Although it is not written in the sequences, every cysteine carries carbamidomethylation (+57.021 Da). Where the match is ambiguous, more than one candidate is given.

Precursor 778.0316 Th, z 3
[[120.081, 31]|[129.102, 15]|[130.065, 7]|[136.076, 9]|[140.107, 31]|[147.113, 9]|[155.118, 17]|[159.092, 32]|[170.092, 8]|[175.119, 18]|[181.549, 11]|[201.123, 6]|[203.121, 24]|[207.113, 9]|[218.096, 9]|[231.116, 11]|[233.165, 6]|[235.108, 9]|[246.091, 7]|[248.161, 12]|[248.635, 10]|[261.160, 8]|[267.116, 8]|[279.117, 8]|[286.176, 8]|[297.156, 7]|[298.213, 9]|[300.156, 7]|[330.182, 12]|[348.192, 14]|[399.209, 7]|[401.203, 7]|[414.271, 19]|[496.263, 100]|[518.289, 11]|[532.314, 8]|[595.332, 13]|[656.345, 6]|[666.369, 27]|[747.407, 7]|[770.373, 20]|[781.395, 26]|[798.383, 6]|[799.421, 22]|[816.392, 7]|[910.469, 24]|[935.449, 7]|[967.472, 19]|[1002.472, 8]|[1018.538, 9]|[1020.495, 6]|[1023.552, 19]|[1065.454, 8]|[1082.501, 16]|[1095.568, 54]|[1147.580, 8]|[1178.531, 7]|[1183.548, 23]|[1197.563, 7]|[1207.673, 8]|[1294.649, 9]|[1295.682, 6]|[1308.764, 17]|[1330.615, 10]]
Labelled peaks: 175.119 (y1); 399.209 (y3); 496.263 (y4); 248.635 (y4++); 595.332 (y5); 666.369 (y6); 781.395 (y7); 967.472 (y8); 1082.501 (y9); 1183.548 (y10); 1330.615 (y11); 231.116 (b2); 816.392 (b7); 1002.472 (b8); 798.383 (b7-H2O); 203.121 (a2); 286.176 (internal-TK[Propionyl]); 300.156 (internal-K[Propionyl]D); 401.203 (internal-TK[Propionyl]D); 120.081 (immonium F); 159.092 (immonium W)
Candidate peptides:
  VMTK[Propionyl]DGQWFTDWDAVPHSR (medium)
Precursor neutral mass: 2331.073 Da

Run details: The study covers Escherichia coli and Homo sapiens. The sample: strain: A549; material: cells; treatment: no fixation; dose: 1 mM labeling reagent; time: 30 min labeling; medium: Ham's F-12K with 10% FBS. Enzymatic digestion was performed using trypsin. Spectra were recorded on Orbitrap Eclipse using HCD fragmentation.